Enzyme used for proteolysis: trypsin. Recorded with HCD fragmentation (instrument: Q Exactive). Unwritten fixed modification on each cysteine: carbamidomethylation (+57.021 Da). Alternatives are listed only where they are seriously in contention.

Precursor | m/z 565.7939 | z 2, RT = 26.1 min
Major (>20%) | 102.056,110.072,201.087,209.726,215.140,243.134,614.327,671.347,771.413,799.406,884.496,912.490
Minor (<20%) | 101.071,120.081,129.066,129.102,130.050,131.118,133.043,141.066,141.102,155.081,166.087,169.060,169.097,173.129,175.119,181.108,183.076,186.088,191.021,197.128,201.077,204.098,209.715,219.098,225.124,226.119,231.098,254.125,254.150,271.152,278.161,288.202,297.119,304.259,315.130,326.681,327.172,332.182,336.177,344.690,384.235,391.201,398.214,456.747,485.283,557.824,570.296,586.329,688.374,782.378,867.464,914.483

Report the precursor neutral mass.
Take the m/z, subtract 1.00728, multiply what remains by 2, and you get 1129.573 Da.

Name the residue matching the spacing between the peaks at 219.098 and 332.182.
The observed gap, 113.084, agrees with the residue mass of leucine or isoleucine (L/I), 113.084.

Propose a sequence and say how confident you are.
{"NRLTEGQLEA": "99%"}

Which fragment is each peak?
  101.071 immonium Q
  102.056 immonium E
  186.088 GQ internal
  197.128 LT-H2O internal
  201.087 y(2)-H2O
  215.140 LT internal
  219.098 y(2)
  225.124 LE-H2O internal
  231.098 TE internal
  243.134 LE internal
  254.125 b(2)-NH3
  271.152 b(2)
  297.119 EGQ-H2O internal
  315.130 EGQ internal
  327.172 b(6)-H2O^2
  332.182 y(3)
  336.177 b(6)^2
  384.235 b(3)
  391.201 b(7)-H2O^2
  456.747 b(8)^2
  485.283 b(4)
  586.329 a(5)
  614.327 b(5)
  671.347 b(6)
  771.413 a(7)
  782.378 b(7)-NH3
  799.406 b(7)
  884.496 a(8)
  912.490 b(8)

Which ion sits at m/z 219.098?
m/z 219.098 represents y(2), namely the last 2 residues (EA), charge 1+.

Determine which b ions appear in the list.
b2, b3, b4, b5, b6, b7 and b8.

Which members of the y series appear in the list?
y2 and y3.